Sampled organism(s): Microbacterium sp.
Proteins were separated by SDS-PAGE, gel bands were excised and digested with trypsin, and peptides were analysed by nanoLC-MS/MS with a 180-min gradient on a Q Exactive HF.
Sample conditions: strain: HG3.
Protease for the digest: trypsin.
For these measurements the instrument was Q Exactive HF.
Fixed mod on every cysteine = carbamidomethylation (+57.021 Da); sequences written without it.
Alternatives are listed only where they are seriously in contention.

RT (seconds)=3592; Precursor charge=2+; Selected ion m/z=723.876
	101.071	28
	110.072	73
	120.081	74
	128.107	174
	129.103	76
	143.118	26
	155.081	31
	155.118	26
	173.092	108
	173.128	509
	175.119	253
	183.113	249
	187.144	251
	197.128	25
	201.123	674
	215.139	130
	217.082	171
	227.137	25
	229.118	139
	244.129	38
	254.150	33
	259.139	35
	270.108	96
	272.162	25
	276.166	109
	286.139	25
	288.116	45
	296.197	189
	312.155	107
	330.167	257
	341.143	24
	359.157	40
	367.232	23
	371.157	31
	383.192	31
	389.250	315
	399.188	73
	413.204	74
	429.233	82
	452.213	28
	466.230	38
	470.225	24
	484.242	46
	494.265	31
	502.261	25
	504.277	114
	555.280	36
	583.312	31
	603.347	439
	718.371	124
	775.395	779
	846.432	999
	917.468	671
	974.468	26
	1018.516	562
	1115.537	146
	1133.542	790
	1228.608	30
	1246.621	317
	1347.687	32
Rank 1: VTIDTAAGDVDITR
Match probability: 99%
Elemental formula: C60H103N17O24
Theoretical neutral mass: 1445.7362 Da
Share of listed intensity explained: 89%
Cleavages seen: 12 of 13
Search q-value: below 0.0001
Measured neutral mass: 1445.737 Da
Ion assignments: 155.081 is int TA-H2O; 173.092 is int TA; 173.128 is a2; 175.119 is y1; 183.113 is b2-H2O; 187.144 is int TI-CO; 197.128 is int TI-H2O; 201.123 is b2; 215.139 is int TI; 217.082 is int DT; 229.118 is int ID; 244.129 is int TAA; 259.139 is y2-NH3; 270.108 is int DTA-H2O; 276.166 is y2; 288.116 is int DTA; 296.197 is b3-H2O; 312.155 is int TID-H2O; 330.167 is int TID; 359.157 is int DTAA; 389.250 is y3; 429.233 is b4; 504.277 is y4; 583.312 is b6-H2O; 603.347 is y5; 718.371 is y6; 775.395 is y7; 846.432 is y8; 917.468 is y9; 1018.516 is y10; 1115.537 is y11-H2O; 1133.542 is y11; 1228.608 is y12-H2O; 1246.621 is y12